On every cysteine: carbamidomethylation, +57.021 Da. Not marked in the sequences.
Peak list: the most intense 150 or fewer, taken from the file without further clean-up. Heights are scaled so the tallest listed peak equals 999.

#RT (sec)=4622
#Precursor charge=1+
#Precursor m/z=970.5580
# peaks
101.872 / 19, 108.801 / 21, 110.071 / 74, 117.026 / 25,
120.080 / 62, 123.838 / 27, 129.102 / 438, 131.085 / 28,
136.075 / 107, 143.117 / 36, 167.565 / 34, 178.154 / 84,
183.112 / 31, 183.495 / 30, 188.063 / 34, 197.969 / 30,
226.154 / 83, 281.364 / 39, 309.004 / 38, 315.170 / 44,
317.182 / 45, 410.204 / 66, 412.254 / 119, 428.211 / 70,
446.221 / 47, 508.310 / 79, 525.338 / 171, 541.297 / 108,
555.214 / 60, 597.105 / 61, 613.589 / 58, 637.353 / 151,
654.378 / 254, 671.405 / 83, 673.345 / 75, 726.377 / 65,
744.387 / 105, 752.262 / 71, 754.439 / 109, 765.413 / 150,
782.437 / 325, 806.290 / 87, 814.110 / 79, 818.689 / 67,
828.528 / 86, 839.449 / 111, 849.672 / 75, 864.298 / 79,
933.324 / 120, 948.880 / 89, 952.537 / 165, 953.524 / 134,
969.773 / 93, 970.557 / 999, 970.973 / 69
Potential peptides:
  ILANLEQGL (prob. 99%)
Molecular formula: C43H75N11O14
Calculated mass: 969.5495 Da
Precursor error: +1.3 ppm
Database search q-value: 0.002
Matched peaks: [(317.182, "y3"), (412.254, "b4"), (428.211, "y4-H2O"), (446.221, "y4"), (508.310, "b5-NH3"), (525.338, "b5"), (541.297, "y5-H2O"), (637.353, "b6-NH3"), (654.378, "b6"), (673.345, "y6"), (726.377, "y7-H2O"), (744.387, "y7"), (754.439, "a7"), (765.413, "b7-NH3"), (782.437, "b7"), (839.449, "b8"), (952.537, "parent-H2O"), (953.524, "parent-NH3"), (970.557, "parent")]

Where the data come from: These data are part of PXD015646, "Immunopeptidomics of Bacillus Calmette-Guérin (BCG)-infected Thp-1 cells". Conditions of this sample: organism: Homo sapiens infected with Mycobacterium bovis BCG; strain: THP-1; material: macrophage-like cells (PMA-differentiated); treatment: infection with BCG-GFP; extract: HLA class I-bound peptides (W6/32 immunoprecipitation); fraction: pooled even HPLC fractions. A protease was not used on the sample before the peptides were measured. The mass spectrometer was Orbitrap Fusion Lumos.